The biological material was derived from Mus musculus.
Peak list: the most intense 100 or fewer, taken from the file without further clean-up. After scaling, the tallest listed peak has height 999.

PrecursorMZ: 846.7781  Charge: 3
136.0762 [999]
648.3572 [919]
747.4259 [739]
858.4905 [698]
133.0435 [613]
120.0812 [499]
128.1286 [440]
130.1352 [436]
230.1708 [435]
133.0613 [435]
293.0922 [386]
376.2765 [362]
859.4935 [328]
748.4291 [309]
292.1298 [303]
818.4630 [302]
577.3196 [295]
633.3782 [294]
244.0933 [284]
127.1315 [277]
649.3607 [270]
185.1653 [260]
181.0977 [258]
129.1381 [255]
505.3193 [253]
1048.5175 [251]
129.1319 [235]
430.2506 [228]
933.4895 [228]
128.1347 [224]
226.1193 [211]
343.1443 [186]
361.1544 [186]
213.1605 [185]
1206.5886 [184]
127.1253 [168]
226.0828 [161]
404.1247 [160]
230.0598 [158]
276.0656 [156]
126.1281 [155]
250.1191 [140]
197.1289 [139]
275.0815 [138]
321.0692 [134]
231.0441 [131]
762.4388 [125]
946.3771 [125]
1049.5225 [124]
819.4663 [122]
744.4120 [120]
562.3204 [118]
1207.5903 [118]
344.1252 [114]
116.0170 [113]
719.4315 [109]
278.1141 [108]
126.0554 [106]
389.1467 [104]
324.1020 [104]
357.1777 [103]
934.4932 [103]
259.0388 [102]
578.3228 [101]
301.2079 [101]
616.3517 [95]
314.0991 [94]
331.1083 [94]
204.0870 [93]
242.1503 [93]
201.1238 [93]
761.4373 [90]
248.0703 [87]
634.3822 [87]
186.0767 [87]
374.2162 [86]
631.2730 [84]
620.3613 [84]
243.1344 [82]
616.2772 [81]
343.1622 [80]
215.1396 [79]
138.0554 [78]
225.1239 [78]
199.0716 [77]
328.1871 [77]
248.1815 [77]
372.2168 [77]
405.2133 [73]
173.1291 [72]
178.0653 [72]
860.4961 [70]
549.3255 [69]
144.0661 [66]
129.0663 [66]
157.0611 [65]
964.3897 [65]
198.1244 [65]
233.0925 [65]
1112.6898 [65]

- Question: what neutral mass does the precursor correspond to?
  That works out to 2537.312 Da: (m/z − 1.00728) × 3.

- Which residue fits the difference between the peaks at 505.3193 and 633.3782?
  The two peaks differ by 128.0589; this matches glutamine (Q), residue mass 128.0586.

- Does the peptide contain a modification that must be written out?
  Yes. Modification entry: a TMT 6/10/11-plex tag on the N-terminus, deamidation on N7 and a TMT 6/10/11-plex tag on K19.

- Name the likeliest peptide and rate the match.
  1. [TMT6plex]-AEFAVAN[Deamidated]DTGFVDIPQQEK[TMT6plex]: 99%

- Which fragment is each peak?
  120.08  immonium F
126.13  tag reporter
127.13  tag reporter
127.13  tag reporter
128.13  tag reporter
128.13  tag reporter
129.13  tag reporter
129.14  tag reporter
130.14  tag reporter
230.17  tag ion
242.15  int. AVA
301.21  b1+
328.19  int. VDI
357.18  int. AVAN[Deamidated]
372.22  y4-H2O++
376.28  y1+
405.21  int. TGFV
430.25  b2+
505.32  y2+
549.33  a3+
577.32  b3+
578.32  b3+ iso1
616.35  y3-NH3+
620.36  a4+
633.38  y3+
634.38  y3+ iso1
648.36  b4+
649.36  b4+ iso1
719.43  a5+
744.41  y4-NH3+
747.43  b5+
748.43  b5+ iso1
761.44  y4+
818.46  b6+
819.47  b6+ iso1
858.49  y5+
859.49  y5+ iso1
860.50  y5+ iso2
933.49  b7+
934.49  b7+ iso1
1048.52  b8+
1049.52  b8+ iso1
1206.59  b10+
1207.59  b10+ iso1

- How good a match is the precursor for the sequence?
  By calculation the m/z is 846.7758, which means an error of +2.7 ppm.

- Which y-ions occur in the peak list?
  y1, y2, y3, y4 and y5.

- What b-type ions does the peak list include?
  b1, b2, b3, b4, b5, b6, b7, b8 and b10.